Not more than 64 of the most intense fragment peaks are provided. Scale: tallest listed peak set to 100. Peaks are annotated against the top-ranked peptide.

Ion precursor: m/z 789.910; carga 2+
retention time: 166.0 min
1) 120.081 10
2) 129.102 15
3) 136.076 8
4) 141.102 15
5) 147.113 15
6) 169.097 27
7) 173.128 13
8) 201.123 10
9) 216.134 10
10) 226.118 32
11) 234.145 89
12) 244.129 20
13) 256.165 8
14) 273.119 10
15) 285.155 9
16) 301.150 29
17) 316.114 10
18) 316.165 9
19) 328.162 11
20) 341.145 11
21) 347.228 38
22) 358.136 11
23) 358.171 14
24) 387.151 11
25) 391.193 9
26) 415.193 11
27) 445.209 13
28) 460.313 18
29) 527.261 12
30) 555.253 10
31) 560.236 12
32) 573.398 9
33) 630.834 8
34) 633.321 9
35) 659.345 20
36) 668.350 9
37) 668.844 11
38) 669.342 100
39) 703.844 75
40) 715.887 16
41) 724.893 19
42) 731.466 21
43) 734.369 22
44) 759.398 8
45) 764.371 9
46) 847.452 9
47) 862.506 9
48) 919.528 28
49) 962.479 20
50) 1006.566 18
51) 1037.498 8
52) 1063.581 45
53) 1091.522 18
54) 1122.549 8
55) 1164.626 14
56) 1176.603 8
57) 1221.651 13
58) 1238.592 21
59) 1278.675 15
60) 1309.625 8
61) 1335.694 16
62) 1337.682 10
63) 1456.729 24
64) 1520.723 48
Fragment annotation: 147.11 -> y1, 234.15 -> y2, 347.23 -> y3, 460.31 -> y4, 573.40 -> y5, 731.47 -> y7, 862.51 -> y8, 919.53 -> y9, 1006.57 -> y10, 1063.58 -> y11, 1164.63 -> y12, 1221.65 -> y13, 1278.68 -> y14, 1335.69 -> y15, 668.35 -> y15^2+, 724.89 -> y16^2+, 244.13 -> b2, 301.15 -> b3, 358.17 -> b4, 415.19 -> b5, 129.10 -> y1-H2O, 630.83 -> y14-H2O^2+, 659.35 -> y15-H2O^2+, 715.89 -> y16-H2O^2+, 226.12 -> b2-H2O, 555.25 -> b7-H2O, 216.13 -> a2, 173.13 -> int. IS-CO, 201.12 -> int. IS, 273.12 -> int. GGGT, 285.16 -> int. LGGG
Rank 1: (carb)-SLGGGTGSGMGTLLISK (uncertain) or (carb)-SLGGGTGSGMGTLLLSK (uncertain)
These differ only by I and L, which have the same mass.
Observed mass: 1577.805 Da

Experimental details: The biological material was derived from Homo sapiens. Conditions of this sample: material: cells; strain: 143B.TK- and its rho0 derivative (mixed); method: SILAC labelling, Q Exactive; silac mix: rho0 cells versus parental 143B.TK- cells. The fragments were produced by HCD.